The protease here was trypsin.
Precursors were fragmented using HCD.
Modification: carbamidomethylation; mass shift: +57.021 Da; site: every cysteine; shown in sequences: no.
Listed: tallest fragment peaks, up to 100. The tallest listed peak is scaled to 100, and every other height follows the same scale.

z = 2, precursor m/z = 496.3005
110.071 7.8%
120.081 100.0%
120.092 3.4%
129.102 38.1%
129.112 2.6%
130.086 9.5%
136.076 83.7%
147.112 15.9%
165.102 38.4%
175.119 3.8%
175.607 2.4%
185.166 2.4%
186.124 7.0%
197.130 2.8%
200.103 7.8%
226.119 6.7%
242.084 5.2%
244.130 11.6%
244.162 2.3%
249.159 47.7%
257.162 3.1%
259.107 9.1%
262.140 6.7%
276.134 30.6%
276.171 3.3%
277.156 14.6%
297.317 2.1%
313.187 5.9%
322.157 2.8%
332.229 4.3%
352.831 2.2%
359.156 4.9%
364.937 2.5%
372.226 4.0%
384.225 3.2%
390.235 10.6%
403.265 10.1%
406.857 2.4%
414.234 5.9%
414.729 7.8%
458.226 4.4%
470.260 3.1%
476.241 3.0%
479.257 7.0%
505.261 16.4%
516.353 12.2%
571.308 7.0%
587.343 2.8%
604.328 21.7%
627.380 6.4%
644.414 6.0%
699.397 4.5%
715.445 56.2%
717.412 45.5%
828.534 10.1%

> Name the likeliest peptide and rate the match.
YLAQLAGKK
Conf.: 0.99
Alternatives: none in contention

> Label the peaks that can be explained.
147.112 is y1; 332.229 is y3; 403.265 is y4; 516.353 is y5; 644.414 is y6; 715.445 is y7; 828.534 is y8; 277.156 is b2; 476.241 is b4; 129.102 is y1-H2O; 130.086 is y1-NH3; 627.380 is y6-NH3; 414.234 is b8-H2O(2+); 414.729 is b8-NH3(2+); 249.159 is a2; 257.162 is internal-AGK; 313.187 is internal-LAQ; 384.225 is internal-AQLA; 136.076 is immonium Y
Apparently also in the isolation window: FQIVDKDK/2 at m/z 496.77, with 262.140 is y2; 276.134 is b2; 390.235 is y3; 505.261 is y4; 604.328 is y5; 717.412 is y6